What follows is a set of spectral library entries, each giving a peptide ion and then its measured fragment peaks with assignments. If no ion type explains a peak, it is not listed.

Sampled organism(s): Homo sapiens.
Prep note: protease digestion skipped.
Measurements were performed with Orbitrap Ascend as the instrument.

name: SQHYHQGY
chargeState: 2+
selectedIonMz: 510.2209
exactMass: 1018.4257
mz_values: [110.071,136.076,182.082,216.098,349.151,353.157,367.162,394.160,501.215,501.710,504.221,516.219,625.283,653.276,667.280,781.338,804.343,810.367,838.358,1019.436]
intensity_values: [22,26,24,26,20,21,21,19,11,15,26,14,10,13,20,50,87,29,60,100]
annotation: ["immonium H","immonium Y","y1","b2","y3-18","b3","y3","y6-17^2+","p-18^2+","p-17^2+","y4","b4","a5","b5","y5","b6","y6","a7","b7","p"]
Confidence: 99%

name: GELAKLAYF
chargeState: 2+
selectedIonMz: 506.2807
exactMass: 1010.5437
mz_values: [120.081,136.076,159.076,166.086,187.072,300.155,314.172,329.150,476.288,683.410,712.403,825.490,846.477]
intensity_values: [91,100,15,37,15,12,13,11,12,22,20,18,27]
annotation: ["immonium F","immonium Y","a2","y1","b2","b3","ELA internal","y2","KLAY internal","b7","y6","y7","b8"]
Confidence: 95%

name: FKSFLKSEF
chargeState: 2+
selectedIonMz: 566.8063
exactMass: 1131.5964
mz_values: [120.081,166.086,259.144,276.171,277.118,348.193,363.204,364.150,476.288,510.257,623.341,751.450,770.408,839.431,857.441,967.527,985.543,1132.604]
intensity_values: [25,6,4,25,5,8,5,2,7,18,16,4,13,8,87,15,37,100]
annotation: ["immonium F","y1","b2-17","b2","y2-18","SFL internal","b3","y3-18","KSFL internal","y4","y5","b6","y6","y7-18","y7","b8","y8","p"]
Confidence: 99%